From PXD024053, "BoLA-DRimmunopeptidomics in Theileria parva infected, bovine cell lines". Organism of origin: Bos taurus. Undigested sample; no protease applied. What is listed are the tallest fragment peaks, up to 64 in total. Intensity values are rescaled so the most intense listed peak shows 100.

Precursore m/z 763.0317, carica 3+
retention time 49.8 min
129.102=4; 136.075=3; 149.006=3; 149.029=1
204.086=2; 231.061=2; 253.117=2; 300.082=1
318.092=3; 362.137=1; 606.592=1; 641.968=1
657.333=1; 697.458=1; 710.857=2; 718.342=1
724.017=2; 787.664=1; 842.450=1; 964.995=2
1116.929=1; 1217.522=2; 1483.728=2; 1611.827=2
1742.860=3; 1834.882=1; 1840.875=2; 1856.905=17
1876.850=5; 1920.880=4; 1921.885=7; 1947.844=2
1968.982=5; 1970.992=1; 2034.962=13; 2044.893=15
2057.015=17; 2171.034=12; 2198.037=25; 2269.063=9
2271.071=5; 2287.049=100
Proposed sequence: DDSINMKHFESFKRADIYA
Est. probability: 99%
Chemical formula: C101H151N27O32S | Calculated mass: 2286.0739 Da | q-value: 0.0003 | Protein's organism: Bos taurus | Measured neutral mass: 2286.073 Da
Fragment annotation:
136.075 → Y immonium
231.061 → b2
253.117 → y2
300.082 → b3-H2O
318.092 → b3
657.333 → y16(3+)
1217.522 → b10
1483.728 → y12
1611.827 → y13
1742.860 → y14
1856.905 → y15
1921.885 → b16
2034.962 → b17
2057.015 → y17
2198.037 → b18